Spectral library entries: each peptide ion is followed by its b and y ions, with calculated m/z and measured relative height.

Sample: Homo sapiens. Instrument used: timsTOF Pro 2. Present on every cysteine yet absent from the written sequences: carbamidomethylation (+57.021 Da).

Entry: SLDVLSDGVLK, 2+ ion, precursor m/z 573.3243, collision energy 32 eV
260.197|37 [y2];
316.150|85 [b3];
359.265|19 [y3];
415.219|25 [b4];
416.287|24 [y4];
528.303|5 [b5];
531.314|26 [y5];
618.346|57 [y6];
731.430|100 [y7];
787.383|24 [b8];
830.498|46 [y8];
886.452|18 [b9];
945.525|65 [y9]

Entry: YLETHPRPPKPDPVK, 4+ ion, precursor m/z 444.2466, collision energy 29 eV
246.181|66 [y2];
343.234|79 [y3];
458.261|32 [y4];
517.311|91 [y9 2+];
546.285|100 [b9 2+];
555.314|61 [y5];
565.838|55 [y10 2+];
634.367|45 [y11 2+];
644.304|39 [b5];
684.891|44 [y12 2+];
814.433|38 [b14 2+];
877.514|27 [y8];
897.458|29 [b7];
1130.668|22 [y10];
1219.658|16 [b10]

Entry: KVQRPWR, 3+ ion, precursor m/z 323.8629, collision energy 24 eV
361.198|41 [y2];
371.709|43 [y5 2+];
421.243|100 [y6 2+];
458.251|64 [y3];
742.411|17 [y5]